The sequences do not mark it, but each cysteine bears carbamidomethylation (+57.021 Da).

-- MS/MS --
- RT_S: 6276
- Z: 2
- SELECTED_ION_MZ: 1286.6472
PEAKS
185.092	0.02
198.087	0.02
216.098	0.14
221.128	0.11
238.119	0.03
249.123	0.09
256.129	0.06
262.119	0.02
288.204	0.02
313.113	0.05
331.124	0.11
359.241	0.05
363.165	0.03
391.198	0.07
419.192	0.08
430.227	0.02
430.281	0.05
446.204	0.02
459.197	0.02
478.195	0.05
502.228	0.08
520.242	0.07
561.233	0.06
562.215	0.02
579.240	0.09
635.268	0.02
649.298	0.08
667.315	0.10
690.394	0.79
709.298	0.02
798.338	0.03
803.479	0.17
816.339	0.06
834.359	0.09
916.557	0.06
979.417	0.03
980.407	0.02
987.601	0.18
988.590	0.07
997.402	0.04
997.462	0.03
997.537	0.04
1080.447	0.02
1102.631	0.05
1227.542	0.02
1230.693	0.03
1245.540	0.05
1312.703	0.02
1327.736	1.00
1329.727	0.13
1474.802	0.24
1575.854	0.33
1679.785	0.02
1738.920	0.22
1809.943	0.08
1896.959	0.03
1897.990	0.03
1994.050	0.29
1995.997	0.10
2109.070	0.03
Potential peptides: {"TFNTDPSAYTFPQDALLPYAALR": 0.90}
PTMs: none
Formula: C119H174N28O36
Explained intensity: 85%
Bond coverage: 19 of 22
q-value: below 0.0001
Protein: Lipoprotein (MXAN_1162, Q1DD51)
Location: 971-993
Species: Myxococcus xanthus
Measured neutral mass: 2571.280 Da
Ions assigned: int PS = 185.092 | int NT-H2O = 198.087 | int NT = 216.098 | a2 = 221.128 | int PSA-H2O = 238.119 | b2 = 249.123 | int PSA = 256.129 | int FN = 262.119 | y2 = 288.204 | int NTD-H2O = 313.113 | int NTD = 331.124 | y3 = 359.241 | b3 = 363.165 | int PSAY = 419.192 | y4 = 430.281 | b4-H2O = 446.204 | int FNTD = 478.195 | int PSAYT = 520.242 | b5-H2O = 561.233 | b5-NH3 = 562.215 | b5 = 579.240 | y6 = 690.394 | y7 = 803.479 | b8-H2O = 816.339 | b8 = 834.359 | y8 = 916.557 | b9-H2O = 979.417 | b9-NH3 = 980.407 | y9 = 987.601 | y18^2+ = 997.537 | b10-H2O = 1080.447 | y10 = 1102.631 | b11-H2O = 1227.542 | y11 = 1230.693 | b11 = 1245.540 | y12 = 1327.736 | y13 = 1474.802 | y14 = 1575.854 | y15 = 1738.920 | y16 = 1809.943 | y17 = 1896.959 | y18 = 1994.050 | y19 = 2109.070

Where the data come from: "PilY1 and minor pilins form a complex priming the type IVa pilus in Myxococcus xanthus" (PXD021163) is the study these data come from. Sample: Myxococcus xanthus DK 1622. Conditions of this sample: strain: DK1622 derivative. The protein sample was treated with trypsin for digestion. Acquired on Q Exactive.